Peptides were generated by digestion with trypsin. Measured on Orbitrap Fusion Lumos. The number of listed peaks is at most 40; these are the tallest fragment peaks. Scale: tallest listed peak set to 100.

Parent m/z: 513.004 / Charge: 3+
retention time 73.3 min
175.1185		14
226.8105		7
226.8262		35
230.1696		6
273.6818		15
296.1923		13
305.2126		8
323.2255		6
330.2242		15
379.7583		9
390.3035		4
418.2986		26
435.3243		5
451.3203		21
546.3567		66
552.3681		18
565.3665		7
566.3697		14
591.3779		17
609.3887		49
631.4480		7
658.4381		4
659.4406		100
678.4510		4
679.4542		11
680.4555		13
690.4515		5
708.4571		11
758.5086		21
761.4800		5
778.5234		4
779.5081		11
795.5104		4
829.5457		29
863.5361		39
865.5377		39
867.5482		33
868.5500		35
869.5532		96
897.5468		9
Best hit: (+304.21)-LQLVAVGTK(+304.21)
Posterior probability: 99%
Other candidates: nothing close
Chemical formula: C58[13C]14H127N13[15N]4O18
Intensity explained: 48%
Cleavages seen: 8 of 8
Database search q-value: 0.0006
Observed mass: 1535.990 Da
Order taken from the database: none
Fragment annotation:
451.3203: y1
552.3681: y2
609.3887: y3
708.4571: y4
418.2986: b1
546.3567: b2
659.4406: b3
758.5086: b4
829.5457: b5
591.3779: y3-H2O
296.1923: y3-H2O++
690.4515: y4-H2O
761.4800: y5-H2O
390.3035: a1
631.4480: a3
305.2126: cleaved tag